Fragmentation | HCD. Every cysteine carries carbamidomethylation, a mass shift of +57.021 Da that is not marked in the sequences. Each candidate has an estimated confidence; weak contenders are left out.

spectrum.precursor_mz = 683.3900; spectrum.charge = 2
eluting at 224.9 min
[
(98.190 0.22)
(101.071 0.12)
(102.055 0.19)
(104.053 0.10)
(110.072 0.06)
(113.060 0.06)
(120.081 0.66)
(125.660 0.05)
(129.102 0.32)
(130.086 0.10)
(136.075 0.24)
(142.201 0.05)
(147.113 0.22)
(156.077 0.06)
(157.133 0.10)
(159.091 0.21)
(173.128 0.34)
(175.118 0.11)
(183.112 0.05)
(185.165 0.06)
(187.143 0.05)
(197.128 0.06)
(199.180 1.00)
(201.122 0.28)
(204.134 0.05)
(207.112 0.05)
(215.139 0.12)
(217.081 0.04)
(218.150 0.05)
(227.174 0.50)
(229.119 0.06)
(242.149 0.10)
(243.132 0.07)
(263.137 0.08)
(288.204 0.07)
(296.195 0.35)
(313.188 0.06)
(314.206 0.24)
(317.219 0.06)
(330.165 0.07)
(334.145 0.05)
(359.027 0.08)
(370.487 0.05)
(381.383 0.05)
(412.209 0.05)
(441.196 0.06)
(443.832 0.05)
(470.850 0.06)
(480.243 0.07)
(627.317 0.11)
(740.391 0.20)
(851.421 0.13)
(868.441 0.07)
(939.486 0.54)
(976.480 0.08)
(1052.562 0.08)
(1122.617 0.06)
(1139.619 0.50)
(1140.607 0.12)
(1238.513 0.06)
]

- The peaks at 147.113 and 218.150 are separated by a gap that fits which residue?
  It works out to 71.037, which fits alanine (A) (residue mass 71.037).

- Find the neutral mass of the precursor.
  Subtract 1.00728 from the m/z and multiply the result by 2: 1364.765 Da.

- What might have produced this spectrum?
  * LLSIAQLFDFAK 0.99

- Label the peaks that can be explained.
  101.071 imm(Q); 120.081 imm(F); 129.102 y1-H2O; 130.086 y1-NH3; 147.113 y1; 199.180 a2; 201.122 y2-NH3; 218.150 y2; 227.174 b2; 242.149 int QL; 296.195 b3-H2O; 313.188 int IAQ; 314.206 b3; 480.243 y4; 627.317 y5; 740.391 y6; 851.421 y7-NH3; 868.441 y7; 939.486 y8; 1052.562 y9; 1139.619 y10